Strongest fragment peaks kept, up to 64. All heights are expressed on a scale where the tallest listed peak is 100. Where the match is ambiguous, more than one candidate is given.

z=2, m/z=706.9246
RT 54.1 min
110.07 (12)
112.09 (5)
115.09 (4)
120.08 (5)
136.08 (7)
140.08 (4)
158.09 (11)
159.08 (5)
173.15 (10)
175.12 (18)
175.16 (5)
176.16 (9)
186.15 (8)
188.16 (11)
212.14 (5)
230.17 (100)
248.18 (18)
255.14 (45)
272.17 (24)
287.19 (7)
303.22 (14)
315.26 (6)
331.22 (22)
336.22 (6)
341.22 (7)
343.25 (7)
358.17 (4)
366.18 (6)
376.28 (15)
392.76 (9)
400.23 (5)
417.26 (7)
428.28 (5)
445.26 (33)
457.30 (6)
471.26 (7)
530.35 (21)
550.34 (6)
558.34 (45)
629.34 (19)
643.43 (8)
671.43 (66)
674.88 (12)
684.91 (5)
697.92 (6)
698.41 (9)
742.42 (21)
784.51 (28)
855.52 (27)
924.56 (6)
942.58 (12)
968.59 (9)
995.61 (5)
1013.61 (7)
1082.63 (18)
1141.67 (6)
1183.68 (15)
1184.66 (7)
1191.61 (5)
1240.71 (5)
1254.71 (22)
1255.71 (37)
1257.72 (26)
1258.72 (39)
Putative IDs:
1. [TMT6plex]-TNLLIASAQPR: very high, 99%
PTMs: a TMT 6/10/11-plex tag on the N-terminus
Calculated mass: 1411.8350 Da
Precursor mass error: -0.3 ppm
From protein: Immunoglobulin superfamily DCC subclass member 4 (Igdcc4, Q9EQS9)
Taxon: Mus musculus
Residues whose order the peaks leave open: A6-S7
Peak annotations:
110.07 (12) = none
112.09 (5) = R-17 immonium
115.09 (4) = none
120.08 (5) = none
136.08 (7) = none
140.08 (4) = none
158.09 (11) = y1-17
159.08 (5) = AS internal
173.15 (10) = none
175.12 (18) = y1
175.16 (5) = none
176.16 (9) = none
186.15 (8) = none
188.16 (11) = none
212.14 (5) = none
230.17 (100) = intact tag
248.18 (18) = none
255.14 (45) = y2-17
272.17 (24) = y2
287.19 (7) = none
303.22 (14) = a1
315.26 (6) = none
331.22 (22) = b1
336.22 (6) = none
341.22 (7) = NLL internal
343.25 (7) = none
358.17 (4) = ASAQ internal
366.18 (6) = none
376.28 (15) = none
392.76 (9) = none
400.23 (5) = y3
417.26 (7) = a2
428.28 (5) = none
445.26 (33) = b2
457.30 (6) = none
471.26 (7) = y4
530.35 (21) = a3
550.34 (6) = none
558.34 (45) = b3
629.34 (19) = y6
643.43 (8) = a4
671.43 (66) = b4
674.88 (12) = none
684.91 (5) = none
697.92 (6) = precursor-18(2+)
698.41 (9) = precursor-17(2+)
742.42 (21) = y7
784.51 (28) = b5
855.52 (27) = none
924.56 (6) = b7-18
942.58 (12) = b7
968.59 (9) = y9
995.61 (5) = b8-18
1013.61 (7) = b8
1082.63 (18) = y10
1141.67 (6) = b9
1183.68 (15) = none
1184.66 (7) = none
1191.61 (5) = none
1240.71 (5) = none
1254.71 (22) = none
1255.71 (37) = none
1257.72 (26) = none
1258.72 (39) = none

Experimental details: Species in the dataset: Homo sapiens and Mus musculus. Sample conditions: method: TMT isobaric labelling, high pH reversed-phase fractionation, nanoLC-MS/MS DDA; fraction: fraction 3. Protein digestion was performed with trypsin. MS/MS fragmentation: HCD.